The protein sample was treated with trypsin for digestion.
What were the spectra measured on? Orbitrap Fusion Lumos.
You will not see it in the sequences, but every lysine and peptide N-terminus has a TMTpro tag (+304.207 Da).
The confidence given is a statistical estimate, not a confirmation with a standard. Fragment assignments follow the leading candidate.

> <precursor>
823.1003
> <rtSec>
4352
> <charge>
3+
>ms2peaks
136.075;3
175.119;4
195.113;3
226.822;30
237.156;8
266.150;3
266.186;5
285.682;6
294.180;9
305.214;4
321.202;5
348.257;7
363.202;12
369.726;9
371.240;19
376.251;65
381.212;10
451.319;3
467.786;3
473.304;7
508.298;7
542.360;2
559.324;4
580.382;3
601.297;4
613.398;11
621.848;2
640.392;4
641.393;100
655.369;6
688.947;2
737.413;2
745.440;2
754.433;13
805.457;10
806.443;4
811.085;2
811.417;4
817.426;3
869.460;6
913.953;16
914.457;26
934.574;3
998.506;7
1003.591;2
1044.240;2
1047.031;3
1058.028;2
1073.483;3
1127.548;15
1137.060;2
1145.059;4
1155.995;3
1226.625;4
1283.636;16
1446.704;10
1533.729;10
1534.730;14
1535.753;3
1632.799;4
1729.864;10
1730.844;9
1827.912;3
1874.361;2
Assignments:
136.075  immonium Y
175.119  y1
195.113  internal PP
266.150  internal PPA
294.180  internal PPV
305.214  whole tag
348.257  a1
363.202  internal PPAP
371.240  y3
376.251  b1
381.212  internal PPVS
473.304  b2
508.298  y4
542.360  a3
559.324  internal PPAPPV
601.297  internal PPVSYG
613.398  a4
641.393  b4
655.369  y5
737.413  y6-NH3
754.433  y6
817.426  precursor-NH3+++
869.460  y7
913.953  y16++
914.457  y16++ isotope
934.574  b7
998.506  y8
1003.591  b8-H2O
1127.548  y9
1226.625  y10
1283.636  y11
1446.704  y12
1533.729  y13
1534.730  y13 isotope
1632.799  y14
1729.864  y15
Candidates:
#1 APPAPPVSYGVEEDVFHPVR (0.99)
Modified residues: only the fixed ones | Calculated monoisotopic mass: 2466.2868 Da | Bonds covered: 17 of 19 | Precursor neutral mass: 2466.279 Da | Peptide ends: one end was not made by the enzyme